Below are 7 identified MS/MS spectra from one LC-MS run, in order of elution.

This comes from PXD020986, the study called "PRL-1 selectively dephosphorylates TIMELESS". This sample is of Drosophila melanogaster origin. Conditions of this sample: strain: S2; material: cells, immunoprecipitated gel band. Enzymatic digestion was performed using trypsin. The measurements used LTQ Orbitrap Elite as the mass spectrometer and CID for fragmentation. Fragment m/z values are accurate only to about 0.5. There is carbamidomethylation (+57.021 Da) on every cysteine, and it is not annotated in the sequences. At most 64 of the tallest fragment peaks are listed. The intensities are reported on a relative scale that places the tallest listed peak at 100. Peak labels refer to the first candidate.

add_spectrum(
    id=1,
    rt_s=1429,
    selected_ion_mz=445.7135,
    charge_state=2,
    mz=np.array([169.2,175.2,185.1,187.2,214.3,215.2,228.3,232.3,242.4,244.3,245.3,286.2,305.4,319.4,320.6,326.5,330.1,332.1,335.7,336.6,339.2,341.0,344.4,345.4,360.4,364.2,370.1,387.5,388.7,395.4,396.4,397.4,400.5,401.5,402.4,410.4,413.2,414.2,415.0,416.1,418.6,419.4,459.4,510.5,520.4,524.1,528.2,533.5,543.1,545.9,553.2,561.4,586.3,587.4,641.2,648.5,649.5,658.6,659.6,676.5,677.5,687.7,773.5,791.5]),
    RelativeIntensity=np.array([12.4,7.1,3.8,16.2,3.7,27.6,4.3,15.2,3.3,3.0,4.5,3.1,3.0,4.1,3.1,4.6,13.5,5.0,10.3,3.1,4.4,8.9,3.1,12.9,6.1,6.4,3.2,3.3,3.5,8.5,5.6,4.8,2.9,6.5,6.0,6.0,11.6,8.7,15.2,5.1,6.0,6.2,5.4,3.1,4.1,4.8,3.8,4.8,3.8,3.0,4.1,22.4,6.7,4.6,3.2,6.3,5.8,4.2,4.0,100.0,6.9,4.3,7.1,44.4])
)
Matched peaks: 175.2 y1; 187.2 a2; 214.3 y2-H2O; 215.2 b2; 232.3 y2; 330.1 b3; 345.4 y3; 459.4 b4; 561.4 y5; 676.5 y6; 677.5 y6 isotope; 773.5 y7-H2O; 791.5 y7
Match: VDDESLGR - near certain
Backbone bonds with an ion: 7 of 7

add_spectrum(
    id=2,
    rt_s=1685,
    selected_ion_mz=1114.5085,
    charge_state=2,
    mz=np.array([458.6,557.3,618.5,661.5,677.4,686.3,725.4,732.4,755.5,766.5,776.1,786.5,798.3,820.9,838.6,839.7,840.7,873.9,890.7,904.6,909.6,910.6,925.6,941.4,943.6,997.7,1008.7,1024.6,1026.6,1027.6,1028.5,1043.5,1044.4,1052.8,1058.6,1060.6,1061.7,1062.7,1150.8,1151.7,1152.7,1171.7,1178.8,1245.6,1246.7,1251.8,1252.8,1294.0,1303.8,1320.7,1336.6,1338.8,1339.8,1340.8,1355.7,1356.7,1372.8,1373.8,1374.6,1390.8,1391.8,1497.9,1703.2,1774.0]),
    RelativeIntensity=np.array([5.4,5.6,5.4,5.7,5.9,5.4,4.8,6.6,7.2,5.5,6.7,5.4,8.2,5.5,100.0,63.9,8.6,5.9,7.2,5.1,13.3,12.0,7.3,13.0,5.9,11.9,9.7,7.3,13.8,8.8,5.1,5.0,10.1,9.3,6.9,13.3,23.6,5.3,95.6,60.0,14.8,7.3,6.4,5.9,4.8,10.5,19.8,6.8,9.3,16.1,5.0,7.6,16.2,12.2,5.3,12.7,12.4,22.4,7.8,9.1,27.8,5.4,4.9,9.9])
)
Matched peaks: 557.3 y5; 732.4 b7; 838.6 y8; 839.7 y8 isotope; 890.7 b9; 909.6 y9; 1060.6 b11-H2O; 1150.8 y12; 1151.7 y12 isotope; 1251.8 y13; 1320.7 y14-H2O; 1338.8 y14; 1372.8 b15-H2O; 1373.8 b15-NH3; 1374.6 b15-NH3 isotope; 1390.8 b15; 1391.8 y15-H2O
Match: SNQSNNSSASTPGSAPPSTPSPR - very likely
Backbone bonds with an ion: 7 of 22

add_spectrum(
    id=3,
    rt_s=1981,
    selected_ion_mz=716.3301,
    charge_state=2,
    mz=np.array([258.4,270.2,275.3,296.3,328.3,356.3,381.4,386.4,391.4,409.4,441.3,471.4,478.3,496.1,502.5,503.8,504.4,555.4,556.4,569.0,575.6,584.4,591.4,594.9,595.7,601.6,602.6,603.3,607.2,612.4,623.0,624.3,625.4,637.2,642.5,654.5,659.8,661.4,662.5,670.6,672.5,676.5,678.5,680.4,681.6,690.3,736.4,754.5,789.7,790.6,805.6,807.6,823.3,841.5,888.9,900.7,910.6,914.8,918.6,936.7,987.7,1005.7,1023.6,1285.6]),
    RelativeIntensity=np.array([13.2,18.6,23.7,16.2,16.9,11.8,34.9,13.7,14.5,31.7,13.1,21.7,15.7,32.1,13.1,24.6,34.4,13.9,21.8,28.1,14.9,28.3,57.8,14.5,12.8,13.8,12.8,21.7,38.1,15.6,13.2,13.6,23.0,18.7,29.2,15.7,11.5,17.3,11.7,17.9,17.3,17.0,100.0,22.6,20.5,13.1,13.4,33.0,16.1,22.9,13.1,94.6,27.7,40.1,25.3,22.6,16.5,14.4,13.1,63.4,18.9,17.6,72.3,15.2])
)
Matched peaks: 275.3 y2; 296.3 b3; 381.4 a4; 391.4 b4-H2O; 409.4 b4; 478.3 b5-H2O; 504.4 y4; 569.0 y10^2+; 591.4 y5; 612.4 y11^2+; 625.4 b6; 678.5 y6; 736.4 b7-H2O; 754.5 b7; 790.6 y7-NH3; 807.6 y7; 841.5 b8; 910.6 b9-H2O; 918.6 y8-H2O; 936.7 y8; 1023.6 y9; 1285.6 b12
Match: [Gln->pyro-Glu]-QPSLSEESSTQQK - near certain
Backbone bonds with an ion: 10 of 12

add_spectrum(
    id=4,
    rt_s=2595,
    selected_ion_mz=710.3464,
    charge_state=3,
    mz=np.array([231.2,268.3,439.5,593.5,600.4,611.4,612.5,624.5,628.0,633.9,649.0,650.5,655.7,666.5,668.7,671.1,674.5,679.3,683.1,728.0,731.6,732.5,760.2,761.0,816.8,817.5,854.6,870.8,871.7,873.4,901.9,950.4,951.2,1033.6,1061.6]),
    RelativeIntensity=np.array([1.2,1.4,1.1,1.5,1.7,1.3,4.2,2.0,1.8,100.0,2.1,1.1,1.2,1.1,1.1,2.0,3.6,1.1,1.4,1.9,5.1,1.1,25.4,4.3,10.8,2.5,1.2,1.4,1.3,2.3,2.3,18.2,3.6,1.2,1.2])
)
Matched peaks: 633.9 y17^3+; 731.6 y12^2+; 760.2 y13^2+; 816.8 y14^2+; 873.4 y15^2+; 901.9 y16^2+; 950.4 y17^2+
Match: TEPGLLGPPQPNKM[Oxidation]EGYER - very likely
Backbone bonds with an ion: 6 of 18

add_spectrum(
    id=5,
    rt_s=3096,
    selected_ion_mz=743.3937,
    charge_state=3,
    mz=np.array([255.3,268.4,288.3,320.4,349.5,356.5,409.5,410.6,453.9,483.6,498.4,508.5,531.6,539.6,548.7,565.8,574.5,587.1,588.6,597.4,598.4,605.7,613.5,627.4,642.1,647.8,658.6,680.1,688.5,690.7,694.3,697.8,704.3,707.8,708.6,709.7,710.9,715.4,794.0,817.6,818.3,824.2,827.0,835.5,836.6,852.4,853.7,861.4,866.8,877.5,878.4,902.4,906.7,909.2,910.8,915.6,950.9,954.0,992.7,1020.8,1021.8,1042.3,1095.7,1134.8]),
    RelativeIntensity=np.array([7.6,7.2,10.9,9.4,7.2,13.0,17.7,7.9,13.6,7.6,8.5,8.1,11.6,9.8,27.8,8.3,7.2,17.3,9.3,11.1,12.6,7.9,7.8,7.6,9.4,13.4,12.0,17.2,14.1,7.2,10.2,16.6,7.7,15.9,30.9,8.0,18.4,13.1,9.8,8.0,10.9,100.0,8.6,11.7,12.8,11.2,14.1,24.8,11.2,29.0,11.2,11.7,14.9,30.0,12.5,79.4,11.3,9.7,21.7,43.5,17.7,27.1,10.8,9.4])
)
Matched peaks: 409.5 y3; 453.9 y8^2+; 498.4 b4; 508.5 y4; 539.6 b9-H2O^2+; 548.7 b9^2+; 688.5 y12^2+ or b12-H2O^2+; 690.7 y6-NH3; 697.8 b12^2+; 708.6 b6-NH3; 709.7 b6-NH3 isotope; 835.5 y7 or b7-H2O; 853.7 b7; 861.4 b15^2+; 906.7 y8; 910.8 b16^2+; 1020.8 y9; 1021.8 y9 isotope; 1095.7 b9
Match: QQIQNLQNQINAQQAVYVK - near certain
Backbone bonds with an ion: 8 of 18

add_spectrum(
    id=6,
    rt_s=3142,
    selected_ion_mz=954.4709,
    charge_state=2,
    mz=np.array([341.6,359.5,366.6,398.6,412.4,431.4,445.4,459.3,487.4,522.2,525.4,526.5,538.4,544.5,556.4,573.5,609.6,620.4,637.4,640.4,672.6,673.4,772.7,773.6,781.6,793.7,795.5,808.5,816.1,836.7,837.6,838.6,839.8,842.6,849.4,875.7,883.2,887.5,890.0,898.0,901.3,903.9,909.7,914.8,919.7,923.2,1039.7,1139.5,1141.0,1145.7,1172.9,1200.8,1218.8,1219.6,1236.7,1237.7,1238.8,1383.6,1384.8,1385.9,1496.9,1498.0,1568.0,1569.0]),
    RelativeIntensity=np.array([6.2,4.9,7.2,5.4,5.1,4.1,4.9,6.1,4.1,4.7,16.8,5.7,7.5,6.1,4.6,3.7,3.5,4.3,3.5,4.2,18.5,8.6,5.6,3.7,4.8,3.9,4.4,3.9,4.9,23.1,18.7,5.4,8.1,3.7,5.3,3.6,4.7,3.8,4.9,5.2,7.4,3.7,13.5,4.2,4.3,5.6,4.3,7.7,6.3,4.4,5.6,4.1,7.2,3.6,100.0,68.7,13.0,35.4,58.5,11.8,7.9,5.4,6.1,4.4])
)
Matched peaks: 341.6 b3; 412.4 b4; 525.4 b5; 526.5 b5 isotope; 620.4 y5-H2O; 672.6 b6; 836.7 y7; 839.8 y15-H2O^2+; 1218.8 y11-H2O; 1236.7 y11; 1237.7 y11 isotope; 1383.6 y12; 1496.9 y13; 1498.0 y13 isotope; 1568.0 y14; 1569.0 y14 isotope
Match: LVQAIFPTSDPTTM[Oxidation]QDK - very likely
Backbone bonds with an ion: 5 of 16

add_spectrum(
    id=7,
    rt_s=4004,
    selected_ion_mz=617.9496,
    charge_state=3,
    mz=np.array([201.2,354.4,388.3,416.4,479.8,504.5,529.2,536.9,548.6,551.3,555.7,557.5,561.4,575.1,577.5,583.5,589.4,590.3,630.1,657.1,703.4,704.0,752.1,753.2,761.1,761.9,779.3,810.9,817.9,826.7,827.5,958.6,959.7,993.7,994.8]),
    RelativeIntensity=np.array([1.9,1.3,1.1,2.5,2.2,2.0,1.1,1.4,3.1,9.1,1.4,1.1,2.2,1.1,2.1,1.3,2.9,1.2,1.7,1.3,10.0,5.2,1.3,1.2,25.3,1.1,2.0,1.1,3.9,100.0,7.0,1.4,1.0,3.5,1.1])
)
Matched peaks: 479.8 y8^2+; 548.6 y9^2+; 551.3 y13^3+; 577.5 y5; 589.4 y14^3+; 703.4 y11^2+; 761.1 y12^2+; 826.7 y13^2+
Match: SIMDFYHHEDLSVMK - near certain
Backbone bonds with an ion: 7 of 14